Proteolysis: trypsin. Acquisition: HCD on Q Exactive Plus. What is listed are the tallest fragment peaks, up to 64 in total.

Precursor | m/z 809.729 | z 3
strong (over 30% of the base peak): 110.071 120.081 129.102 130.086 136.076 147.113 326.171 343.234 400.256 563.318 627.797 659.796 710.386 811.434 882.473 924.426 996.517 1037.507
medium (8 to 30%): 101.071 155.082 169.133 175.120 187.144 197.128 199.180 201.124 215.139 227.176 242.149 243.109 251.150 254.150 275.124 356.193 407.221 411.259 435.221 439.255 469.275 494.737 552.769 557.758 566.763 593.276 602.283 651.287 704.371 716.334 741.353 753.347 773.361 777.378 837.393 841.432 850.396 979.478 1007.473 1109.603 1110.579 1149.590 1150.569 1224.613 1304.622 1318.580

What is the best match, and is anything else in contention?
[-17.0265]-QLTLQHHM[+15.9949]GSADLNATFYGPVK (0.99)

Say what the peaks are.
- 147.113: y1
- 343.234: y3
- 400.256: y4
- 563.318: y5
- 710.386: y6
- 811.434: y7
- 882.473: y8
- 996.517: y9
- 1109.603: y10
- 326.171: b3
- 439.255: b4
- 704.371: b6
- 841.432: b7
- 494.737: b8^2
- 566.763: b10^2
- 602.283: b11^2
- 1318.580: b12
- 659.796: b12^2
- 716.334: b13^2
- 773.361: b14^2
- 129.102: y1-H2O
- 130.086: y1-NH3
- 557.758: b10-H2O^2
- 593.276: b11-H2O^2
- 651.287: b12-NH3^2
- 850.396: b16-H2O^2
- 924.426: b17-NH3^2
- 197.128: a2
- 411.259: a4
- 155.082: internal GP
- 187.144: internal LT-CO
- 215.139: internal LT
- 242.149: internal LQ
- 254.150: internal GPV
- 275.124: internal HH
- 101.071: imm Q
- 110.071: imm H
- 120.081: imm F
- 136.076: imm Y

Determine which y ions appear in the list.
y1, y3, y4, y5, y6, y7, y8, y9 and y10.

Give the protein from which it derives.
Cullin-3 (CUL3, Q13618), residues 547 to 568.

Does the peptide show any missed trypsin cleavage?
No missed cleavages.